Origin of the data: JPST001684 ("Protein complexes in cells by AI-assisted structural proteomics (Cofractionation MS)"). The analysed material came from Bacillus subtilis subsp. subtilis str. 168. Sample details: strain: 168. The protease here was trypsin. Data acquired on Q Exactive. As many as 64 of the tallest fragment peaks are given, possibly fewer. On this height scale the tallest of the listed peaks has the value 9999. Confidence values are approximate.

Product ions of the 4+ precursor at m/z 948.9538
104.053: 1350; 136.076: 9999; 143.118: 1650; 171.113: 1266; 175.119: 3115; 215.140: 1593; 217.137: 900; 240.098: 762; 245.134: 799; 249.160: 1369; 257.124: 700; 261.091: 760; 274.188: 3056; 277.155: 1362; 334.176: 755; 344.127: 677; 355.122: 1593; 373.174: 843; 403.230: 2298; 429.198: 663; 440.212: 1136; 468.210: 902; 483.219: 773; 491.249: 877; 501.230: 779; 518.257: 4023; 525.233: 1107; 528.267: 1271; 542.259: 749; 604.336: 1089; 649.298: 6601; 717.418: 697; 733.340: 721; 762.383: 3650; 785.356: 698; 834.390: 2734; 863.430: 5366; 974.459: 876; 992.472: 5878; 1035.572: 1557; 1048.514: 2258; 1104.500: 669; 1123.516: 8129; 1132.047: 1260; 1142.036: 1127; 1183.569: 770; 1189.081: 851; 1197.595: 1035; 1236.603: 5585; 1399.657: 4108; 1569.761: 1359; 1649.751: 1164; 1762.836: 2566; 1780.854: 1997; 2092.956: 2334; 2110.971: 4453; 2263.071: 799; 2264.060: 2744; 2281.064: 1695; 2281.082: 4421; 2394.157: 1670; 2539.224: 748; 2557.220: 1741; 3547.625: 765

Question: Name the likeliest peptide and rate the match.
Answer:
* QQDLGPYTPSHTVDQLSEGGLGLYLMETLMDEVR (prob. 99%)

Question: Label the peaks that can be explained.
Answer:
175.119	y1
274.188	y2
403.230	y3
518.257	y4
649.298	y5
762.383	y6
863.430	y7
992.472	y8
1123.516	y9
1236.603	y10
1399.657	y11
1569.761	y13
257.124	b2
542.259	b5
834.390	b15(2+)
1780.854	b16
2110.971	b20
2281.082	b22
2394.157	b23
1197.595	b23(2+)
2557.220	b24
501.230	y4-17
974.459	y8-18
240.098	b2-17
355.122	b3-17
468.210	b4-17
525.233	b5-17
785.356	b7-17
1649.751	b15-18
1762.836	b16-18
2092.956	b20-18
2263.071	b22-18
2264.060	b22-17
1132.047	b22-18(2+)
1189.081	b23-17(2+)
2539.224	b24-18
143.118	LG-28 internal
171.113	LG internal
215.140	TL internal
217.137	LM-28 internal
245.134	LM internal
249.160	LY-28 internal
261.091	ME internal
277.155	LY internal
334.176	GLY internal
104.053	immonium M
136.076	immonium Y